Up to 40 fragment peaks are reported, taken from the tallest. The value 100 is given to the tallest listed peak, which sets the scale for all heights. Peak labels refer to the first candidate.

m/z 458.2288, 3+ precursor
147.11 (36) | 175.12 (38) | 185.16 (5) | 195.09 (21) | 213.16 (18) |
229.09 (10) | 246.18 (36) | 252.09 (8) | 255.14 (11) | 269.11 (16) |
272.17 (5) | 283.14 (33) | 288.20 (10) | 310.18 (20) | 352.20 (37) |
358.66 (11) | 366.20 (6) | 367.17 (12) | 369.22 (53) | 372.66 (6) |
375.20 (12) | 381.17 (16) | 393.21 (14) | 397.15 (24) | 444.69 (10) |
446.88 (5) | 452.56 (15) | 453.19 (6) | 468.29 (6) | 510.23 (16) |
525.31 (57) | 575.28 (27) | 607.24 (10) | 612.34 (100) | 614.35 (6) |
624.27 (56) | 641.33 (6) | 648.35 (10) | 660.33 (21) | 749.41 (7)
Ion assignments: 175.12 y1, 195.09 b2, 255.14 y2-17, 272.17 y2, 352.20 y3-17, 366.20 y7-18^2, 369.22 y3, 372.66 b7-17^2, 375.20 y7^2, 381.17 b7^2, 397.15 b4, 444.69 b9-17^2, 452.56 p-17^3, 453.19 b9^2, 468.29 y4, 510.23 b5, 525.31 y5, 607.24 b6-17, 612.34 y6, 624.27 b6, 749.41 y7
First choice: HGSDLNHSGVPPR (0.99)
Mass error: +0.2 ppm | Intensity explained: 63% | Neutral mass: 1371.665 Da | Order not fixed by the main ion series: H1-G2, S3-D4

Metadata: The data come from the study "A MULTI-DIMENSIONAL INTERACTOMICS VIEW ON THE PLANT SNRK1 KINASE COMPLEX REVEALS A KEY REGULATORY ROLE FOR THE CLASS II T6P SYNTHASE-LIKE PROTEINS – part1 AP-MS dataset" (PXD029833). The sample was obtained from Arabidopsis thaliana. Proteolysis was carried out with trypsin.